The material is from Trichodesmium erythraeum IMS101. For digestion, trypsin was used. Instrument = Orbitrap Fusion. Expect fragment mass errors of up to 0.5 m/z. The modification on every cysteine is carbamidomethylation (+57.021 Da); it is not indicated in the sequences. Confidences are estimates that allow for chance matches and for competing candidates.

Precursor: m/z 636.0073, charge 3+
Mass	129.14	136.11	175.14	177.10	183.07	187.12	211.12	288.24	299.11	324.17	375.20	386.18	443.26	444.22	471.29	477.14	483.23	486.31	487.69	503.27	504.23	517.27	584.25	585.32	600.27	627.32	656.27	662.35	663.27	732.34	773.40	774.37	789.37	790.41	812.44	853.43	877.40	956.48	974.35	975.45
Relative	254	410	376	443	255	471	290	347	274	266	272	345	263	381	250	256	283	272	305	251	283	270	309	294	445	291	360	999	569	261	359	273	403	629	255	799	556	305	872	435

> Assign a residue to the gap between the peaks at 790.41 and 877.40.
Delta = 86.99; match: serine (S) (residue mass 87.03).

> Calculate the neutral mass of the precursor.
First m/z − 1.00728, then × 3: 1905.000 Da.

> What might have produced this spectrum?
GKFPLIFEPSQGTETVR (confident, 99%)

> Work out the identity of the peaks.
y1 at 175.14, y3 at 375.20, y4-H2O at 486.31, y9(2+) at 487.69, y4 at 504.23, b6 at 656.27, y6 at 662.35, y6 iso1 at 663.27, y7 at 790.41, y8 at 877.40, y9 at 974.35, y9 iso1 at 975.45

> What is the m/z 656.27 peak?
The identity of the m/z 656.27 peak is b6: the first 6 residues (GKFPLI), charge 1+.

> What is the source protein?
Fumarate reductase iron-sulfur subunit (Tery_3726, Q10Y92), residues 312 to 328.

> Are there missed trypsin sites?
Count: 1. Location: after K2.

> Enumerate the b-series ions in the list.
b6.